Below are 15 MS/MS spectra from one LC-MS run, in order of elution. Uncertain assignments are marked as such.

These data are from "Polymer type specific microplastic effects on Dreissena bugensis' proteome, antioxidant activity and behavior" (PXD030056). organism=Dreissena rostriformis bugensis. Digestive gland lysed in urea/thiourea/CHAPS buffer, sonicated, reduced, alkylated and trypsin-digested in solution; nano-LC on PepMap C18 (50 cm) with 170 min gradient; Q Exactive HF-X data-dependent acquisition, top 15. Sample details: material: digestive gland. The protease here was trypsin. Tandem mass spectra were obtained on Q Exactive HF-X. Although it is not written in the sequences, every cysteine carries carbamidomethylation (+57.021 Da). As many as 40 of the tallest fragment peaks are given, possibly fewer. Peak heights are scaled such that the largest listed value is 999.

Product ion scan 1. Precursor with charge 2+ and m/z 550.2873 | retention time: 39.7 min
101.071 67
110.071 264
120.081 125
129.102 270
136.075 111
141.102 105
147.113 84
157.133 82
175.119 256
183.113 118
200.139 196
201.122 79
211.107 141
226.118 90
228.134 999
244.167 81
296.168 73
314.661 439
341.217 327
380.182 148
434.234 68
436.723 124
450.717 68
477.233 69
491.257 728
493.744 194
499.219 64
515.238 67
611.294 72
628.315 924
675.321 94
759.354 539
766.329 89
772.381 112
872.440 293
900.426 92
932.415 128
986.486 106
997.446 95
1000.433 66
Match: INLMHGSATR
Estimated probability: 99%
Modified residues: none | Observed mass: 1098.560 Da | Order taken from the database: S7-T9
Peak labels: [(110.071, "Imm-H"), (175.119, "y1"), (200.139, "a2"), (211.107, "b2-17"), (228.134, "b2"), (314.661, "y6^2"), (341.217, "b3"), (380.182, "y7^2"), (434.234, "y4"), (436.723, "y8^2"), (491.257, "y5"), (493.744, "y9^2"), (611.294, "y6-17"), (628.315, "y6"), (759.354, "y7"), (872.440, "y8"), (986.486, "y9")]

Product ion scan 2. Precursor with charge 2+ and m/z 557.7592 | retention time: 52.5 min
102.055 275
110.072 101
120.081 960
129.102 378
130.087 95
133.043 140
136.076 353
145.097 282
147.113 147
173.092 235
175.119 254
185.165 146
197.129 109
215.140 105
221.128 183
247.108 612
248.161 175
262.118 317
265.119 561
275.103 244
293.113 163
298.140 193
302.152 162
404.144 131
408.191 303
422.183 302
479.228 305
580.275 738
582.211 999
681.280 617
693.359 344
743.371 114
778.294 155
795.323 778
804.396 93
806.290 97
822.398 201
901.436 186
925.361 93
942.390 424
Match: EYEITACTK
Estimated probability: 99%
Modified residues: only the fixed ones | Observed mass: 1113.504 Da | Order taken from the database: E1-Y2
Peak labels: [(102.055, "a1"), (129.102, "y1-18"), (130.087, "y1-17"), (133.043, "Imm-C(cam)"), (136.076, "Imm-Y"), (147.113, "y1"), (248.161, "y2"), (265.119, "a2"), (275.103, "b2-18"), (293.113, "b2"), (404.144, "b3-18"), (408.191, "y3"), (479.228, "y4"), (580.275, "y5"), (693.359, "y6"), (804.396, "y7-18"), (822.398, "y7")]

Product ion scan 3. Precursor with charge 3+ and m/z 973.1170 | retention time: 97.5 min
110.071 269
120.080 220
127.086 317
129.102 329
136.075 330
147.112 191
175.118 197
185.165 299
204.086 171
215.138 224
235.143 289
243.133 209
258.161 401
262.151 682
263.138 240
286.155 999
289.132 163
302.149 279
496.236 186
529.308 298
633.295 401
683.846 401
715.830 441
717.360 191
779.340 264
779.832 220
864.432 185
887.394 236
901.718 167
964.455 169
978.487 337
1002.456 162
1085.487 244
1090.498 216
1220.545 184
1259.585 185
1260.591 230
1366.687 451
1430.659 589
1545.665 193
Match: LESQCKPIGCHMDVGSLSCGYFQ(+0.98)IK selected as M+2
Estimated probability: 30%
Close rivals: LESQCKPIGCHMDVGSLSCGYFQIK selected as M+3 - 15%; anything else - 55%
The extra dalton could be deamidation or an isotope peak.
Observed mass: 2916.329 Da (M+2 peak)
Peak labels for the leading candidate: [(110.071, "Imm-H"), (120.080, "Imm-F"), (129.102, "y1-18"), (136.075, "Imm-Y"), (147.112, "y1"), (215.138, "a2"), (243.133, "b2"), (1085.487, "y19^2"), (1220.545, "y21-18^2"), (1260.591, "y11")]

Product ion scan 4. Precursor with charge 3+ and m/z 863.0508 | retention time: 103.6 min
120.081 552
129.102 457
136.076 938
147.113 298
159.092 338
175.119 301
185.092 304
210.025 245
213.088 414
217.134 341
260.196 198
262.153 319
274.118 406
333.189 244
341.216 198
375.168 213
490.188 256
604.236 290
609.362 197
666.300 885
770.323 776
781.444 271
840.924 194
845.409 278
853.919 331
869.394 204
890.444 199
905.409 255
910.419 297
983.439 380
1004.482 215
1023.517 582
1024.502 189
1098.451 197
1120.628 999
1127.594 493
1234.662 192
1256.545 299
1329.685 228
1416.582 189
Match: RFNTM(+15.99)PFLFCGTDNVCNYASR selected as M+1
Estimated probability: 99%
Modified residues: oxidation on M5 | Observed mass: 2586.131 Da (M+1 peak) | Order taken from the database: R1-M5, P6-F7, G11-T12, C16-Y18
Peak labels: [(120.081, "Imm-F"), (136.076, "Imm-Y"), (175.119, "y1"), (262.153, "y2"), (333.189, "y3"), (666.300, "b5"), (770.323, "y6"), (869.394, "y7"), (910.419, "b7"), (983.439, "y8"), (1023.517, "b8"), (1098.451, "y9"), (1256.545, "y11"), (1416.582, "y12")]

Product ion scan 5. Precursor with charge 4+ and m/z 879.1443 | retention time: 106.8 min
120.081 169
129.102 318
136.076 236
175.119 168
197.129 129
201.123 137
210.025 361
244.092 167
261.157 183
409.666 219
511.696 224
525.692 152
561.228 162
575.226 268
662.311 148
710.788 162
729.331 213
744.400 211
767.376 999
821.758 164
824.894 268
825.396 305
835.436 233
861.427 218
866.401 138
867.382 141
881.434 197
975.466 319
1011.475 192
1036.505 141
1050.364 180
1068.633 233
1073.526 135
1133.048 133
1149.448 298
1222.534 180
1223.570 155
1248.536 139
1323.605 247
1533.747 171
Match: CSYDNHCLVVGDAAGMIDPLTGEGIHHAMEGGK selected as M+2
Estimated probability: 90%
Modified residues: only the fixed ones | Observed mass: 3512.548 Da (M+2 peak) | Order taken from the database: C1-L8, V10-D12, G15-M16, P19-L20, T21-E23, G24-I25, H27-E30, G31-K33
Peak labels: [(129.102, "y1-18"), (136.076, "Imm-Y"), (244.092, "GDA internal"), (261.157, "y3"), (525.692, "b8^2"), (575.226, "b9^2"), (662.311, "y13^2"), (710.788, "b12^2"), (729.331, "y7"), (767.376, "y15^2"), (824.894, "y16^2"), (825.396, "y16^2 iso1"), (866.401, "y8"), (881.434, "y17^2"), (975.466, "y19^2"), (1036.505, "y10"), (1050.364, "b8"), (1149.448, "b9"), (1323.605, "y13"), (1533.747, "y15")]

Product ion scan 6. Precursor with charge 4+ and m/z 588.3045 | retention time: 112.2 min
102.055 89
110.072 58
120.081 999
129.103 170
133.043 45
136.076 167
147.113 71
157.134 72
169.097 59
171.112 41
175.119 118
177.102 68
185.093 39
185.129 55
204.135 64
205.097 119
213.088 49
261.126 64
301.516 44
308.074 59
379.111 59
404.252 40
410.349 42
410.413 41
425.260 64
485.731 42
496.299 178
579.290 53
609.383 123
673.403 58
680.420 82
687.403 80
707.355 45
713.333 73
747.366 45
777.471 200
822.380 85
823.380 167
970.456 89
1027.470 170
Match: CM(+15.99)ALAQLLHEQNFPAIAIHR selected as M+1
Estimated probability: 90%
Modified residues: oxidation on M2 | Observed mass: 2349.189 Da (M+1 peak) | Order taken from the database: C1-M2, L4-N12, I18-H19
Peak labels: [(102.055, "Imm-E"), (110.072, "Imm-H"), (120.081, "Imm-F"), (133.043, "a1"), (157.134, "AL-28 internal"), (169.097, "PA internal"), (175.119, "y1"), (185.129, "AL internal"), (308.074, "b2"), (379.111, "b3"), (425.260, "y3"), (496.299, "y4"), (609.383, "y5"), (680.420, "y6"), (713.333, "b12^2"), (777.471, "y7")]

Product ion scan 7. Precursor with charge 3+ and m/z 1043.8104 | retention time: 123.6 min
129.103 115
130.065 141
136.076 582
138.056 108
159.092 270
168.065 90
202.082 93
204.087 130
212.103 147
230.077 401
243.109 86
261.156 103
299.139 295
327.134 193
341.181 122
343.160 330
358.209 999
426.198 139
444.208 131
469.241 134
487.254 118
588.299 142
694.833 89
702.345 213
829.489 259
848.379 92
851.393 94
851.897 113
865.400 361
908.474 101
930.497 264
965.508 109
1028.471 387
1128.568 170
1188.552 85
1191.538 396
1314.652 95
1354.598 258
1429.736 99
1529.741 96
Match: NDLTITHLGYWTDNGAYYYYNTEPDK selected as M+2
Estimated probability: 80%
Close rivals: NDLTITHLGYWTDN(+0.98)GAYYYYNTEPDK selected as M+1 - 5%
The extra dalton could be deamidation or an isotope peak.
Observed mass: 3128.409 Da (M+2 peak)
Peak labels for the leading candidate: [(129.103, "y1-18"), (136.076, "Imm-Y"), (159.092, "Imm-W"), (202.082, "a2"), (230.077, "b2"), (243.109, "NGA internal"), (341.181, "y3-18"), (343.160, "b3"), (426.198, "b4-18"), (444.208, "b4"), (848.379, "y7-18"), (851.393, "b15^2"), (851.897, "b15^2 iso1"), (908.474, "b8"), (965.508, "b9"), (1128.568, "b10"), (1314.652, "b11")]

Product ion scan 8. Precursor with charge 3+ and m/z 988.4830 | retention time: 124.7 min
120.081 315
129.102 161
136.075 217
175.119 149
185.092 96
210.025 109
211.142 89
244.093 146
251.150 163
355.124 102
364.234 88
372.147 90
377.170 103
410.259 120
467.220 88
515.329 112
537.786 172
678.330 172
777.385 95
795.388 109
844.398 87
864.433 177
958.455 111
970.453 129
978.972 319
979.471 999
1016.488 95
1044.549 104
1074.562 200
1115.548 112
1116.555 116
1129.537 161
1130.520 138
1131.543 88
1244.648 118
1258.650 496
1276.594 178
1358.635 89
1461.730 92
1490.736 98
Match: LHLQSTDYGNFLAN(+0.98)EPSPLSVSTIDDK selected as M+1
Estimated probability: 70%
Close rivals: LHLQSTDYGNFLANEPSPLSVSTIDDK selected as M+2 - 15%; anything else - 15%
The extra dalton could be deamidation or an isotope peak.
Observed mass: 2962.427 Da (M+1 peak)
Peak labels for the leading candidate: [(120.081, "Imm-F"), (129.102, "y1-18"), (136.075, "Imm-Y"), (185.092, "PS internal"), (211.142, "PL internal"), (251.150, "b2"), (364.234, "b3"), (377.170, "y3"), (537.786, "y10^2"), (678.330, "y6"), (777.385, "y7"), (795.388, "b7"), (844.398, "b15-17^2"), (864.433, "y8"), (958.455, "b8"), (1074.562, "y10"), (1129.537, "b10"), (1258.650, "y12"), (1276.594, "b11")]

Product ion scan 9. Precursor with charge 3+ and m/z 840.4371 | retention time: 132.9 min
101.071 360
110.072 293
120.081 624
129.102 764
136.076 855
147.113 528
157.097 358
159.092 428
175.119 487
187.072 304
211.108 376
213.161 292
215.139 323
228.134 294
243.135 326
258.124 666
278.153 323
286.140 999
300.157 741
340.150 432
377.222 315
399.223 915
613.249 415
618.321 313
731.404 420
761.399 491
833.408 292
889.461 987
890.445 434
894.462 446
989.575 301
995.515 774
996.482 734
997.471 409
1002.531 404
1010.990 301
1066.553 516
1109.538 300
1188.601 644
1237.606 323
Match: VGELVAEEFDKIGELGAGNGGVVMK selected as M+1
Estimated probability: 90%
Modified residues: none | Observed mass: 2518.289 Da (M+1 peak) | Order taken from the database: V1-G2, V5-I12, G13-E14, G16-A17, G18-V22
Peak labels: [(120.081, "Imm-F"), (129.102, "a2"), (147.113, "y1"), (157.097, "b2"), (278.153, "y2"), (286.140, "b3"), (300.157, "GEL internal"), (377.222, "y3"), (399.223, "b4"), (761.399, "y8"), (889.461, "y10"), (1002.531, "y11"), (1188.601, "y13")]

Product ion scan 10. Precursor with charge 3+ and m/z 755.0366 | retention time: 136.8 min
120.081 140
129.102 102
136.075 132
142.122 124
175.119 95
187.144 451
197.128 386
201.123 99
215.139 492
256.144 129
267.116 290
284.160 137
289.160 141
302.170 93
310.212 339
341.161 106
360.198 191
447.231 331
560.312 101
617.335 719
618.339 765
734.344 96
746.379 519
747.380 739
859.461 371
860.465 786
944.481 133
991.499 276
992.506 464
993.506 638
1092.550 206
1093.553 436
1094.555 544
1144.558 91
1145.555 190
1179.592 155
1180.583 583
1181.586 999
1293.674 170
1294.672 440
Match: MYPWGIVEVENPLHSDFTK selected as M+1
Estimated probability: 60%
Close rivals: anything else - 40%
Observed mass: 2262.088 Da (M+1 peak)
Peak labels: [(120.081, "Imm-F"), (129.102, "y1-18"), (136.075, "Imm-Y"), (267.116, "a2"), (734.344, "y6"), (944.481, "y8")]

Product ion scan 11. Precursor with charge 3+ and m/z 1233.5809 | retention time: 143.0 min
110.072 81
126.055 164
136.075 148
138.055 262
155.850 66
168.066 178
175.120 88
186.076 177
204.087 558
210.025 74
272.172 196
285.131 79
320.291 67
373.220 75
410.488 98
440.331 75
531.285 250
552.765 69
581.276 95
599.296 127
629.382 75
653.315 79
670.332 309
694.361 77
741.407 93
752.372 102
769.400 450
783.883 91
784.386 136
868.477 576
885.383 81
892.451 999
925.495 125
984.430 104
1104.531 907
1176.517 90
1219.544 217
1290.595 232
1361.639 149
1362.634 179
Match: HFNSIAVVGPMADNLGELYGSYAADPDPTYGTTPR selected as M+2
Estimated probability: 85%
Close rivals: HFNSIAVVGPMADN(+0.98)LGELYGSYAADPDPTYGTTPR selected as M+1 - 15%
The extra dalton could be deamidation or an isotope peak.
Modified residues: none | Observed mass: 3697.721 Da (M+2 peak) | Order taken from the database: H1-F2, N3-I5, P10-L15, G16-Y22, P26-D27, P28-T29, G31-T32
Peak labels for the leading candidate: [(110.072, "Imm-H"), (136.075, "Imm-Y"), (175.120, "y1"), (272.172, "y2"), (285.131, "b2"), (373.220, "y3"), (531.285, "y5"), (552.765, "y10^2"), (581.276, "b5-18"), (599.296, "b5"), (653.315, "b6-17"), (670.332, "b6"), (694.361, "y6"), (741.407, "a7"), (752.372, "b7-17"), (769.400, "b7"), (783.883, "b15^2"), (784.386, "b15^2 iso1"), (868.477, "b8"), (892.451, "y8"), (925.495, "b9"), (1104.531, "y10"), (1219.544, "y11"), (1290.595, "y12"), (1361.639, "y13"), (1362.634, "y13 iso1")]

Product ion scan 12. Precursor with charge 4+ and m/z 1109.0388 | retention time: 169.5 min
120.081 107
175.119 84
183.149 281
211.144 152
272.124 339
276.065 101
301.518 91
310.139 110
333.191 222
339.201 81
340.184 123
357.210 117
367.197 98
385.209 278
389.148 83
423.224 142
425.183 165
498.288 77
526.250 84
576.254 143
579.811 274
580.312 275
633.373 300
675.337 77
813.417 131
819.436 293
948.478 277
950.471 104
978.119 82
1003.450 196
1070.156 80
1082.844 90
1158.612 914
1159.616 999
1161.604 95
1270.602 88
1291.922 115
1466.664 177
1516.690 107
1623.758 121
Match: EAALIGSQGNFVTLVPDLYRGELATDNEEASHLMDNLDWK selected as M+1
Estimated probability: 30%
Close rivals: EAALIGSQGNFVTLVPDLYRGELATDN(+0.98)EEASHLMDNLDWK - 15%; EAALIGSQGN(+0.98)FVTLVPDLYRGELATDNEEASHLMDNLDWK - 5%; anything else - 50%
The extra dalton could be deamidation or an isotope peak.
Observed mass: 4432.126 Da (M+1 peak)
Peak labels for the leading candidate: [(120.081, "Imm-F"), (272.124, "b3"), (333.191, "y2"), (357.210, "a4"), (367.197, "b4-18"), (385.209, "b4"), (498.288, "b5"), (675.337, "y5"), (978.119, "y25^3"), (1466.664, "y25^2")]

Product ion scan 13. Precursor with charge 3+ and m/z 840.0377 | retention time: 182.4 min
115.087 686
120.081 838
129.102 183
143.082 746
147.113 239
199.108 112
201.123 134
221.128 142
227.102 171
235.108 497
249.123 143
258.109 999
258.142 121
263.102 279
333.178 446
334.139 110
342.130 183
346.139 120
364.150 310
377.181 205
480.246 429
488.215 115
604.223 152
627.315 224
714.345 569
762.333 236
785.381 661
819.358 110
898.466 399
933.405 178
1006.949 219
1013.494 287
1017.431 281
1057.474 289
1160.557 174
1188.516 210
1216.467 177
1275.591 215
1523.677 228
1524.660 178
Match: AADFTFDLNPEDFDIASFFGEK plus a sodium ion in place of a proton (+21.982 Da), site not determined
Estimated probability: 90%
Observed mass: 2517.091 Da
Peak labels: [(115.087, "a2"), (120.081, "Imm-F"), (129.102, "y1-18"), (143.082, "b2"), (147.113, "y1"), (221.128, "FT-28 internal"), (235.108, "SF internal"), (249.123, "FT internal"), (258.109, "b3"), (258.142, "y2-18"), (263.102, "DF internal"), (333.178, "y3"), (334.139, "ADF internal"), (346.139, "DFT-18 internal"), (364.150, "DFT internal"), (480.246, "y4"), (488.215, "b5-18"), (627.315, "y5"), (714.345, "y6"), (762.333, "y13^2"), (785.381, "y7"), (819.358, "y14^2"), (898.466, "y8"), (933.405, "y16^2"), (1006.949, "y17^2"), (1013.494, "y9"), (1057.474, "y18^2"), (1160.557, "y10"), (1188.516, "y20^2"), (1275.591, "y11"), (1523.677, "y13")]

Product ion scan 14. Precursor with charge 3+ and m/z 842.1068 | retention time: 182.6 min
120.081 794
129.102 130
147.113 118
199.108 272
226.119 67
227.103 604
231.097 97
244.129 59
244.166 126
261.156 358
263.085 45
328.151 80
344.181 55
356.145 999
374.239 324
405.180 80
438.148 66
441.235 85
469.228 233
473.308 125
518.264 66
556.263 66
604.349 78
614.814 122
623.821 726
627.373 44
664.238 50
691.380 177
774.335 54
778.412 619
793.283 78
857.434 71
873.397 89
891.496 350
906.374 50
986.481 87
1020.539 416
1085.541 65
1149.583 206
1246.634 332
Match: TEILGLIQDLDN(+0.98)IVEGEVNVDPK
Estimated probability: 60%
Close rivals: TEILGLIQ(+0.98)DLDNIVEGEVNVDPK - 15%; TEILGLIQDLDNIVEGEVNVDPK selected as M+1 - 15%; anything else - 10%
The extra dalton could be deamidation or an isotope peak.
Observed mass: 2523.299 Da
Peak labels for the leading candidate: [(129.102, "y1-18"), (147.113, "y1"), (231.097, "b2"), (244.166, "y2"), (344.181, "b3"), (441.235, "y4-17"), (627.373, "b6"), (857.434, "y8"), (986.481, "y9"), (1085.541, "y10")]

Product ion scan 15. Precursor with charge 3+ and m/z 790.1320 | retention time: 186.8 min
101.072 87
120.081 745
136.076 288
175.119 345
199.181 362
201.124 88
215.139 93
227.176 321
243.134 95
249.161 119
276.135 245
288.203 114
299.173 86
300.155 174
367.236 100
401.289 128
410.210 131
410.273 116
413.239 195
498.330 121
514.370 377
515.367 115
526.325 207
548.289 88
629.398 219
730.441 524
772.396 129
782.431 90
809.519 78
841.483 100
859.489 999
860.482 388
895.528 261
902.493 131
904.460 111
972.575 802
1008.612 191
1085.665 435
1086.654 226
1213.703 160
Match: no peptide assigned
Observed mass: 2367.374 Da